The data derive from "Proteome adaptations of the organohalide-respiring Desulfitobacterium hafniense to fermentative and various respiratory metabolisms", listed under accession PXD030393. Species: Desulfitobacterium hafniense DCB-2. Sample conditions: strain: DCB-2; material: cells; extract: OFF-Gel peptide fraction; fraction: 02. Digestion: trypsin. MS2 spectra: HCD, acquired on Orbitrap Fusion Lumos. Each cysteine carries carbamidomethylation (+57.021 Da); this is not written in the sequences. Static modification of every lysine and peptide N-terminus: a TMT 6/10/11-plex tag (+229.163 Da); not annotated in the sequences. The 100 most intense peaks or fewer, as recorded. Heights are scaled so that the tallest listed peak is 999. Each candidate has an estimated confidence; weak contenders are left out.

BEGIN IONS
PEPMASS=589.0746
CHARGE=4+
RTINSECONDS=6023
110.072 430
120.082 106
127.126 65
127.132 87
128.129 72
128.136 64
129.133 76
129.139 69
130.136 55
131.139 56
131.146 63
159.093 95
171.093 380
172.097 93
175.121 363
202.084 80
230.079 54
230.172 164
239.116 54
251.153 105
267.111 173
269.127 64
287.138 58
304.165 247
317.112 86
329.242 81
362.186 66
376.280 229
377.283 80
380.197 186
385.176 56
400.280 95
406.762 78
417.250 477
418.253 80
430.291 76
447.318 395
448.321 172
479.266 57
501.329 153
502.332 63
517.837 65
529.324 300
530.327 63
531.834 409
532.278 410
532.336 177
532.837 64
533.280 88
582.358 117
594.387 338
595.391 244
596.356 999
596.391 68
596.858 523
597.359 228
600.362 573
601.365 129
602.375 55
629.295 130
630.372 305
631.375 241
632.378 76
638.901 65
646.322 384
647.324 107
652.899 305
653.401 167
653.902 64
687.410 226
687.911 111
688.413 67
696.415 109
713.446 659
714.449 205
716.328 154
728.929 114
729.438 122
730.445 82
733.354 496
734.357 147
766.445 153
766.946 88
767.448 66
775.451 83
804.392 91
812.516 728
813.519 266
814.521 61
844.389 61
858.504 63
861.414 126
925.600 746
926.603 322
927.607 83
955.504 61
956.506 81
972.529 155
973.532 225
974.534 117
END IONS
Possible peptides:
  VAEALVLHEISTGASNDLER 99%
PTMs: only the fixed ones | Theoretical neutral mass: 2352.2488 Da | Mass error: +8.7 ppm | Bonds covered: 19 of 19 | Protein: ATP-dependent zinc metalloprotease FtsH (ftsH, B8FZD0) | Protein positions: 479-498 | Organism: Desulfitobacterium hafniense
Annotation: 110.072 imm H, 127.126 tag reporter, 127.132 tag reporter, 128.129 tag reporter, 128.136 tag reporter, 129.133 tag reporter, 129.139 tag reporter, 130.136 tag reporter, 131.139 tag reporter, 131.146 tag reporter, 175.121 y1, 202.084 int. SN, 230.079 int. ND, 230.172 tag ion, 239.116 int. HE-CO, 251.153 int. LH, 267.111 int. HE, 287.138 y2-NH3, 304.165 y2, 317.112 int. SND, 329.242 b1, 362.186 int. LHE-H2O, 380.197 int. LHE, 400.280 b2, 417.250 y3, 418.253 y3 isotope, 479.266 int. VLHE, 501.329 a3, 502.332 a3 isotope, 529.324 b3, 530.327 b3 isotope, 531.834 b8²⁺, 532.278 y4, 532.336 b8²⁺ isotope, 532.837 b8²⁺ 2nd isotope, 533.280 y4 isotope, 596.356 b9²⁺, 596.858 b9²⁺ isotope, 597.359 b9²⁺ 2nd isotope, 600.362 b4, 601.365 b4 isotope, 629.295 y5-NH3, 646.322 y5, 647.324 y5 isotope, 652.899 b10²⁺, 653.401 b10²⁺ isotope, 653.902 b10²⁺ 2nd isotope, 687.410 b11-H2O²⁺, 687.911 b11-H2O²⁺ isotope, 688.413 b11-H2O²⁺ 2nd isotope, 696.415 b11²⁺, 713.446 b5, 714.449 b5 isotope, 716.328 y6-NH3, 733.354 y6, 734.357 y6 isotope, 766.445 b13-H2O²⁺, 766.946 b13-H2O²⁺ isotope, 767.448 b13-H2O²⁺ 2nd isotope, 775.451 b13²⁺, 804.392 y7, 812.516 b6, 813.519 b6 isotope, 814.521 b6 2nd isotope, 844.389 y8-NH3, 861.414 y8, 925.600 b7, 926.603 b7 isotope, 927.607 b7 2nd isotope